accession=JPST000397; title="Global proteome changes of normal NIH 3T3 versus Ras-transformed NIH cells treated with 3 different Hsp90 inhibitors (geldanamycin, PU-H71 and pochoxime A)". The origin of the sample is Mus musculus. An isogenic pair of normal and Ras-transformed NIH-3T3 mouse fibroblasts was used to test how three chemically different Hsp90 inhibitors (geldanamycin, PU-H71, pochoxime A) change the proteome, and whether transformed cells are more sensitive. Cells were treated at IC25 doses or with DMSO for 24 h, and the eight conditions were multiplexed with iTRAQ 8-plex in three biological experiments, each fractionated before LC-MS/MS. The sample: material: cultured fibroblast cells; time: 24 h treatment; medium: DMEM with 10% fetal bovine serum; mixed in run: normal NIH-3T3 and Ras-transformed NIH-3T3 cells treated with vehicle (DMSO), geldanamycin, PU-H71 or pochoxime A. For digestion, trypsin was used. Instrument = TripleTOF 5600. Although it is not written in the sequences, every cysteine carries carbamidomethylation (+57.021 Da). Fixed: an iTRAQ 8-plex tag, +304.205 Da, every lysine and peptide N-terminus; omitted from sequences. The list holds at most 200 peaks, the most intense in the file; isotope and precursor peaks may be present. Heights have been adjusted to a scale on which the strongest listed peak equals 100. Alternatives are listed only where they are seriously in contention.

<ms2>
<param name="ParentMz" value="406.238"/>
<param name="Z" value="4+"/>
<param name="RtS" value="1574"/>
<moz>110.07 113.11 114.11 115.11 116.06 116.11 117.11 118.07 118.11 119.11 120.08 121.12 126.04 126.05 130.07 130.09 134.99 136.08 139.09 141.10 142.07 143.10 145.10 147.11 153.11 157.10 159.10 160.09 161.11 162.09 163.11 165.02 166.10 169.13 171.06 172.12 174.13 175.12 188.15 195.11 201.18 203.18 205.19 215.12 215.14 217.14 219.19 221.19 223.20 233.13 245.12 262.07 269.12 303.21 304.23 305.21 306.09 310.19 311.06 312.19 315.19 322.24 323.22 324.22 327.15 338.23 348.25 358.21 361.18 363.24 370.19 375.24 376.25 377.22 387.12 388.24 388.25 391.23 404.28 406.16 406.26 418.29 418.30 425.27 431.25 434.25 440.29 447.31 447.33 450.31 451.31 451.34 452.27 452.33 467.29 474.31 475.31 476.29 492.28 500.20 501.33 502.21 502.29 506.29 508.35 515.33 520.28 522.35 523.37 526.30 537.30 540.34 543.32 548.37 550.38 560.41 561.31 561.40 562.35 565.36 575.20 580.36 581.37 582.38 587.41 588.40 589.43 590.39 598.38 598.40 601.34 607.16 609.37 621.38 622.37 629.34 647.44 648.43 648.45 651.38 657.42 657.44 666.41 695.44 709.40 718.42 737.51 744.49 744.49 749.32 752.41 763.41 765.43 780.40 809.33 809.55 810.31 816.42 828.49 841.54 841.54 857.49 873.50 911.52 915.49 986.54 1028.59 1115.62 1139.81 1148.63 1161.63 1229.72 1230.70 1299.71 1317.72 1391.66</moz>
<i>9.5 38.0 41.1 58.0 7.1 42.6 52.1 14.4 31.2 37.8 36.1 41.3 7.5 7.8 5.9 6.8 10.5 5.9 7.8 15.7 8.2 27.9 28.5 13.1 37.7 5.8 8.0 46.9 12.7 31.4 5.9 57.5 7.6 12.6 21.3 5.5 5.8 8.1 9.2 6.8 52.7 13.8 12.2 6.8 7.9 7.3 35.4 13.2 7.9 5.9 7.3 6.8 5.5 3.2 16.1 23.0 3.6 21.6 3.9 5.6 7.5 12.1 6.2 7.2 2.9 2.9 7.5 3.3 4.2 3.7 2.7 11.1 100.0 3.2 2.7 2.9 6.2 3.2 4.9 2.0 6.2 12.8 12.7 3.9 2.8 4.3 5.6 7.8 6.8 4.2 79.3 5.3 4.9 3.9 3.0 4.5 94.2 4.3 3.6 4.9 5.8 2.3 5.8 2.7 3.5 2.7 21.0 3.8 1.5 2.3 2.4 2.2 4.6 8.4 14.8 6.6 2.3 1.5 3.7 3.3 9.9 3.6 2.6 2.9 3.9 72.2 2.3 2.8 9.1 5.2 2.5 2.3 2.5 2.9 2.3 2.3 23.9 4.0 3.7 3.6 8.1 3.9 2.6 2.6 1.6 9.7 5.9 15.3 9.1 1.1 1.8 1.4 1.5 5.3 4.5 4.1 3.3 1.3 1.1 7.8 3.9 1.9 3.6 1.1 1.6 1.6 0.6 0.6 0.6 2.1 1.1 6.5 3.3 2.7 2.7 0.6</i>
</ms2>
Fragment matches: y1 +R 175.12, y3 +LS 375.24, y4 +V 474.31, y5 +F 621.38, y6 +P 718.42, y8++ +ER 502.29, y11 +GGI 1230.70, b3 +SGG 506.29, b8 1148.63, y2-NH3 245.12, y3-NH3 358.21, y7-NH3 857.49, y8-NH3 986.54, b2-H2O 431.25, b7-H2O++ 492.28, tag ion 305.21, reporter 113.11, reporter 114.11, reporter 115.11, reporter 116.11, reporter 117.11, reporter 118.11, reporter 119.11, reporter 121.12
Matches:
* SGGIERPFVLSR, good
Modified residues: only the fixed ones | Molecular formula: C65[13C]7H120N21[15N]O20 | Theoretical neutral mass: 1620.9254 Da | Intensity explained: 22% | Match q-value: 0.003 | From protein: Neutral alpha-glucosidase AB (Ganab, Q8BHN3) | Species: Mus musculus | Observed mass: 1620.923 Da | Stretches of unproven order: E5-R6, L10-S11